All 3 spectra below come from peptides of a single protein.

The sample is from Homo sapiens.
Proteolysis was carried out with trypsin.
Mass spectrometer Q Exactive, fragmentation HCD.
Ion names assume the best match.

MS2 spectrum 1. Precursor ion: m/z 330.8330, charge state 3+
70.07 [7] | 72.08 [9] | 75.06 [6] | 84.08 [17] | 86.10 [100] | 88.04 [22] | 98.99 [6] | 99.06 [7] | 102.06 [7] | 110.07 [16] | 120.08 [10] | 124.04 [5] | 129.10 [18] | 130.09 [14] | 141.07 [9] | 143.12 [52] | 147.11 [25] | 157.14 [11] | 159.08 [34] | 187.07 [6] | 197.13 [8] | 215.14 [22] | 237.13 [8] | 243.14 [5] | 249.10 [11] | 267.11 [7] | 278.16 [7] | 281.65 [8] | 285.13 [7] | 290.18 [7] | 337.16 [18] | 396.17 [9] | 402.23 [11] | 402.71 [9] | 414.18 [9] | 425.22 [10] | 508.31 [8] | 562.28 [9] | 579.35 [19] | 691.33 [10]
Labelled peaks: 147.11 is y1, 278.16 is y2, 425.22 is y3, 562.28 is y4, 281.65 is y4(2+), 691.33 is y5, 402.71 is y6(2+), 187.07 is b2, 129.10 is y1-H2O, 130.09 is y1-NH3, 337.16 is y5-H2O(2+), 88.04 is a1, 159.08 is a2, 249.10 is internal EH-H2O, 267.11 is internal EH, 396.17 is internal EHF-H2O, 414.18 is internal EHF, 84.08 is immonium K-NH3, 86.10 is immonium L/I, 102.06 is immonium E, 110.07 is immonium H, 120.08 is immonium F
Suggested sequence: DAIEHFMK
How sure: almost certain

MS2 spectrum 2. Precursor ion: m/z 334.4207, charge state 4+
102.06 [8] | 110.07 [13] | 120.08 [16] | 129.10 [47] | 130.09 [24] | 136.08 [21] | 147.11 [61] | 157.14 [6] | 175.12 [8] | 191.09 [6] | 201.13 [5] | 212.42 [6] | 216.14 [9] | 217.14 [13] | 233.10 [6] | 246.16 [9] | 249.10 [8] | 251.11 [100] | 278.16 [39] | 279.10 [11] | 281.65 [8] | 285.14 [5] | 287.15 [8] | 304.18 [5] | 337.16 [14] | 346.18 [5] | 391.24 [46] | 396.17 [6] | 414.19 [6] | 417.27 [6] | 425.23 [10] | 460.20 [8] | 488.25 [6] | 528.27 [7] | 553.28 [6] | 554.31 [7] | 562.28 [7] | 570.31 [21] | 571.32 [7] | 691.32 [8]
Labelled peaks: 147.11 is y1, 278.16 is y2, 425.23 is y3, 562.28 is y4, 281.65 is y4(2+), 691.32 is y5, 216.14 is b2, 460.20 is b4, 129.10 is y1-H2O, 130.09 is y1-NH3, 337.16 is y5-H2O(2+), 102.06 is immonium E, 110.07 is immonium H, 120.08 is immonium F
Suggested sequence: SKEDAIEHFMK
How sure: almost certain

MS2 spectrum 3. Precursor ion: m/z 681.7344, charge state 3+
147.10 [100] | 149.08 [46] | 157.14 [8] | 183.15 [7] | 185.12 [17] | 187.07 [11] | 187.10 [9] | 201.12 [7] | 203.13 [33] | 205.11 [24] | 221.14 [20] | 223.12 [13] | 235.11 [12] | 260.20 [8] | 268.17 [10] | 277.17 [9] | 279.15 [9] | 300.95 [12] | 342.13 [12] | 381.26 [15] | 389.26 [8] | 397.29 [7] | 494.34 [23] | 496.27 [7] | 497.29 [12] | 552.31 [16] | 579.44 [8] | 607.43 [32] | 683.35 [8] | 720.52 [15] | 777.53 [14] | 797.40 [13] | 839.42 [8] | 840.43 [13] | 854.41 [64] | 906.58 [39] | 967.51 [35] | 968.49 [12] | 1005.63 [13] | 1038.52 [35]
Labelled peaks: 260.20 is y2, 552.31 is y4, 683.35 is y5, 797.40 is y6, 854.41 is y7, 967.51 is y8, 268.17 is b3, 381.26 is b4, 494.34 is b5, 607.43 is b6, 720.52 is b7, 777.53 is b8, 906.58 is b9, 183.15 is a2
Suggested sequence: PIGLILLGEVALGNMYELK
How sure: almost certain

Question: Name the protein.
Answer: Poly [ADP-ribose] polymerase 1 (PARP1, P09874).

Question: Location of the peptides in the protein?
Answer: SKEDAIEHFMK (606-616), DAIEHFMK (609-616), PIGLILLGEVALGNMYELK (915-933).

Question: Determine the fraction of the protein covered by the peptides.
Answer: Coverage by residue: 30 of 1014 (3%).